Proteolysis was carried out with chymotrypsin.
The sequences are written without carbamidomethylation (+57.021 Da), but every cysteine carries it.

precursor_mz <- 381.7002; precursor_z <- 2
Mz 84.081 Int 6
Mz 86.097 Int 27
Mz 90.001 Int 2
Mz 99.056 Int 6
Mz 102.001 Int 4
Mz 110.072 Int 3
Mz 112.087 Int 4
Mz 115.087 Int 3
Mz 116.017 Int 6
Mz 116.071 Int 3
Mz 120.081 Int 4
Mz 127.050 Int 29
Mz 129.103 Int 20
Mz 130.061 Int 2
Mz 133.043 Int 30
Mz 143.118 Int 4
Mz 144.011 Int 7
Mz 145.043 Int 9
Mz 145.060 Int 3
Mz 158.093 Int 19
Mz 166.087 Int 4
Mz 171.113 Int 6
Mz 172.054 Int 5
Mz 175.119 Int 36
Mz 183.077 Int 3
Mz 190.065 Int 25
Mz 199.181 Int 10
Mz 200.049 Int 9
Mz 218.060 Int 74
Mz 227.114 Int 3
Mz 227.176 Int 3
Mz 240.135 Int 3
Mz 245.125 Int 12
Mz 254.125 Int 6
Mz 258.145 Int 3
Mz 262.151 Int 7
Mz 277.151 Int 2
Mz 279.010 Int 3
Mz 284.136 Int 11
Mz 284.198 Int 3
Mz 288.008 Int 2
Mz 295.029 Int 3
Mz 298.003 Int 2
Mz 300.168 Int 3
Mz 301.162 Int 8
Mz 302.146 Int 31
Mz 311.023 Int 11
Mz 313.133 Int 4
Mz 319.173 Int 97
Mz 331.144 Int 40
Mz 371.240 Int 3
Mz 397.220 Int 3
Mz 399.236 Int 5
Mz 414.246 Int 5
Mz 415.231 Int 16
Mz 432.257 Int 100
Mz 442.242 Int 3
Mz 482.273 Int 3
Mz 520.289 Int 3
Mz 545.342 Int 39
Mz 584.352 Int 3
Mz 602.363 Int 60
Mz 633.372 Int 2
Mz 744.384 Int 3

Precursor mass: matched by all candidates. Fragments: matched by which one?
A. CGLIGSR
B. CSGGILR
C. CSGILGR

A; CGLIGSR.

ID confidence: 0.99
Assigned peaks:
imm. L/I: 86.10
imm. R-17: 112.09
internal GS-18: 127.05
a(1): 133.04
internal GL-28: 143.12
internal GS: 145.06
y(1)-17: 158.09
internal GL: 171.11
y(1): 175.12
a(2): 190.07
internal LI-28: 199.18
b(2)-18: 200.05
b(2): 218.06
internal LI: 227.18
internal IGS-18: 240.14
y(2)-17: 245.13
internal IGS: 258.15
y(2): 262.15
internal GLI: 284.20
y(3)-18: 301.16
y(3)-17: 302.15
b(3)-18: 313.13
y(3): 319.17
b(3): 331.14
y(4)-18: 414.25
y(4)-17: 415.23
y(4): 432.26
y(5): 545.34
y(6)-18: 584.35
y(6): 602.36